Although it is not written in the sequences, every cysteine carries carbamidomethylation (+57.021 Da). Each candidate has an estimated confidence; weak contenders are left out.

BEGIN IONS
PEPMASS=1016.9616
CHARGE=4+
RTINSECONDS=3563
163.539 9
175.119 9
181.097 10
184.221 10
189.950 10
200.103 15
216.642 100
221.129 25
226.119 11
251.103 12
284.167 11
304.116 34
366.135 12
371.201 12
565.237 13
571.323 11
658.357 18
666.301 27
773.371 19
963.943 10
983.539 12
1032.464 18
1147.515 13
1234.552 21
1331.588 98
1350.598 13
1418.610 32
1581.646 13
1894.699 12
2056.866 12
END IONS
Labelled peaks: y2 = 284.17 | y3 = 371.20 | y5 = 571.32 | y6 = 658.36 | y7 = 773.37 | y9 = 1032.46 | y10 = 1147.52 | y11 = 1234.55 | y12 = 1331.59 | y12^2 = 666.30 | y13 = 1418.61 | b5 = 565.24 | internal YS = 251.10
Best hit: QSPDHPTVGAGMLHITENGPTEVDYSPSDMQDSSLSHK [highly likely]
Modifications: none | Formula: C170H262N48O64S2 | Precursor error: +0.2 ppm | Cleavages seen: 11 of 37 | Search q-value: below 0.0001 | Protein: Microtubule associated protein 1B (MAP1B, A0A3Q1MTY6) | Taxon: Bos taurus | Precursor neutral mass: 4063.817 Da

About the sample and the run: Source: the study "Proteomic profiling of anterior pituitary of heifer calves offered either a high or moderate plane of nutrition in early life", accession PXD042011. Material from Bos taurus was analysed. The sample: material: anterior pituitary; time: 21 weeks of age. Digestion enzyme: trypsin. Tandem mass spectra were obtained on Q Exactive HF by means of HCD fragmentation.